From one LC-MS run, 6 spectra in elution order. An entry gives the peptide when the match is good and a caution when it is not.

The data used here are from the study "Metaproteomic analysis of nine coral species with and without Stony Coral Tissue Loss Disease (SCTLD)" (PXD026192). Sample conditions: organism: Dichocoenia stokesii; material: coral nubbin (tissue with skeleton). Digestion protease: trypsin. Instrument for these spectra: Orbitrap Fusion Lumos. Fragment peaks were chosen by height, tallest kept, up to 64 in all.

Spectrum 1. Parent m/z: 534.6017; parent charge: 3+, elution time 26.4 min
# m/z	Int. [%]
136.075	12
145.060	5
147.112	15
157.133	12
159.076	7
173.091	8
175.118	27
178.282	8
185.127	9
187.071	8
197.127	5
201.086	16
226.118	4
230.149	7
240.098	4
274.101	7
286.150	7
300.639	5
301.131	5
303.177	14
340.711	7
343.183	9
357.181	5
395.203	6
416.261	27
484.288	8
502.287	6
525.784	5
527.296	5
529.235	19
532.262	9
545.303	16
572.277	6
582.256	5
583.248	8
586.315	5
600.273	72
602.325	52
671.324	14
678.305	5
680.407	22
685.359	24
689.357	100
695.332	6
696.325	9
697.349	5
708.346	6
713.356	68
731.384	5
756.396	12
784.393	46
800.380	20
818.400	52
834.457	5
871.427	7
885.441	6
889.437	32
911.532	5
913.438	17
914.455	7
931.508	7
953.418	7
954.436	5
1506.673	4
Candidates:
1. QRDD(+14.02)ALAESGELQR (doubtful, 35%)
2. QRD(+14.02)DALAESGELQR (doubtful, 35%)
3. QR(+14.02)DDALAESGELQR (doubtful, 15%)
Too few site-determining ions to place the modification firmly.
Annotated peaks, assuming the first:
ion	m/z
y6	689.357
b5	600.273
b6	713.356
y7	818.400
y5	602.325
b7	784.393
y8	889.437
y1	175.118
y3	416.261
a6	685.359
b4	529.235
b8	913.438
int(D(+14.02)A)	201.086
y4	545.303
y2	303.177
int(AL-CO)	157.133
a7	756.396
int(AL)	185.127
b6-NH3	696.325
int(GE)	187.071
int(D(+14.02)A-CO)	173.091
b5-NH3	583.248
y8-H2O	871.427
int(ESG)	274.101
int(GE-CO)	159.076
y2-NH3	286.150
a5	572.277
a8	885.441
b6++	357.181
b5-H2O	582.256
y4-H2O	527.296
b5++	300.639
int(SG)	145.060

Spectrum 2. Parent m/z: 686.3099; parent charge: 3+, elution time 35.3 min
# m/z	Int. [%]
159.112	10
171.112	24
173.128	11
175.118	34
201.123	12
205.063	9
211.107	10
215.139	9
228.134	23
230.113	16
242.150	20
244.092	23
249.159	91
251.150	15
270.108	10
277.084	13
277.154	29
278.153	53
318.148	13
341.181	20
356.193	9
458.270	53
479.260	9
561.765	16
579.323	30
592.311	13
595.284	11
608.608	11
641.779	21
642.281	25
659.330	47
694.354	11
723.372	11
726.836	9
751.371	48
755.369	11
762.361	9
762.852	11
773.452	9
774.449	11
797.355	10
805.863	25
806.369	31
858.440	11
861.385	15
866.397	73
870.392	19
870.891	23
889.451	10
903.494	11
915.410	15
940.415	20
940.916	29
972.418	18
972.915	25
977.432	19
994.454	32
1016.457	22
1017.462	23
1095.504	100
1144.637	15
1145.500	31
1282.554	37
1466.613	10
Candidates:
1. LGM(+15.99)ESAGIHETC(+57.02)YNSIMK (confident, 99%)
Modifications: oxidation on M3 and carbamidomethylation on C12; Mass error: +0.7 ppm; Bond coverage: 13 of 17; Cleavage: one end was not made by the enzyme
Annotated peaks:
ion	m/z
y2	278.153
y10	1282.554
y14++ isotope	806.369
y9	1145.500
y17-CH4SO++ isotope	940.916
y10++ isotope	642.281
y17++ isotope	972.915
y14++	805.863
b2	171.112
y8 isotope	1017.462
y15++ isotope	870.891
y8	1016.457
y10++	641.779
y17-CH4SO++	940.415
int(AGI)	242.150
y15++	870.392
y17++	972.418
y7	915.410
y15-H2O++	861.385
b3	318.148
y5	592.311
y6	755.369
y14-NH3++	797.355
y12++	726.836
y13++	762.361

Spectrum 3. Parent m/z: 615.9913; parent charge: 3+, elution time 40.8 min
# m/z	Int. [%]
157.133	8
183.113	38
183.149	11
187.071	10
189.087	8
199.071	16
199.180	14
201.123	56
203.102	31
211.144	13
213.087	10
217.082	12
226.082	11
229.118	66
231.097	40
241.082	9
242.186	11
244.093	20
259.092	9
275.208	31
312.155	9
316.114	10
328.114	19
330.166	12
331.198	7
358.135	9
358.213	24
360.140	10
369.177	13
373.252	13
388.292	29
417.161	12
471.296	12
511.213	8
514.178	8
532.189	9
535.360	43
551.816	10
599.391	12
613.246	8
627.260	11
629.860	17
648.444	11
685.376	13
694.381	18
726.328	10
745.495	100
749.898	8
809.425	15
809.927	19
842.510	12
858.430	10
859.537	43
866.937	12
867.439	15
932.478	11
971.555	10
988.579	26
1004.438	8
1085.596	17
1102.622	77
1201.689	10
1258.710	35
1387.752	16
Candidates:
1. C(+57.02)IAWGGVILPVGFASGEI (tentative, 45%)
2. none of these (tentative, 55%)
Annotated peaks:
ion	m/z
y11	1102.622
y13	1258.710
b6-H2O	627.260
y9-H2O	858.430
y12	1201.689
b7-H2O	726.328

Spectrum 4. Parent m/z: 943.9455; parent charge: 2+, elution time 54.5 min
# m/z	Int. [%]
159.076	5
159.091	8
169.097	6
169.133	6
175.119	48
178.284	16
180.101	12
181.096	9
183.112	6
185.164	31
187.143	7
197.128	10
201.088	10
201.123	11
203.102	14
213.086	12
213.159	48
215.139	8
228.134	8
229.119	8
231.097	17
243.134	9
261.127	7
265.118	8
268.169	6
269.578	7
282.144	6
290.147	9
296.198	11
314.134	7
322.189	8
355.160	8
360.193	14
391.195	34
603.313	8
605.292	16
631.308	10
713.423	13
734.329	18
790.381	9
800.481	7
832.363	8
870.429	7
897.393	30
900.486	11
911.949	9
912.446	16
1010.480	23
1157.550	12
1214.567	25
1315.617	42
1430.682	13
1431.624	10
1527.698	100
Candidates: no confident match

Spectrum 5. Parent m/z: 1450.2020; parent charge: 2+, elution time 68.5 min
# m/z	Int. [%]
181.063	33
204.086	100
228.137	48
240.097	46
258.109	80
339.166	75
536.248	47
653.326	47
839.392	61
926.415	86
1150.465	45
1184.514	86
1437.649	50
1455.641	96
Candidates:
1. EQVQSLGAEFLEITGIEESGEGTGGYAK (tentative, 60%)
2. none of these (tentative, 40%)
Annotated peaks:
ion	m/z
y15	1455.641
y12	1184.514
y10	926.415
b2	258.109
b3-H2O	339.166
y9	839.392
y15-H2O	1437.649
int(QV)	228.137
y7	653.326
b2-H2O	240.097

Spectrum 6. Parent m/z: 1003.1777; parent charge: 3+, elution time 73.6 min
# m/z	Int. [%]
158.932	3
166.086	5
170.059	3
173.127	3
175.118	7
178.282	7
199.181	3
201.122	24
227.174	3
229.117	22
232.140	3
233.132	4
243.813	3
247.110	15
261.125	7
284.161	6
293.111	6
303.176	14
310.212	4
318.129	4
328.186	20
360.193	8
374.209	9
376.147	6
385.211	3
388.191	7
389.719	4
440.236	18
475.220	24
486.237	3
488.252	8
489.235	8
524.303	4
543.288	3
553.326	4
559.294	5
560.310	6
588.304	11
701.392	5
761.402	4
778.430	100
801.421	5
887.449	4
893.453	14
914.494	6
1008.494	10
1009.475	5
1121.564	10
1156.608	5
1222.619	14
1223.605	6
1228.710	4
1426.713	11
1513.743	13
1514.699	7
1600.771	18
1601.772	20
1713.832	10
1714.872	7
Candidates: not identified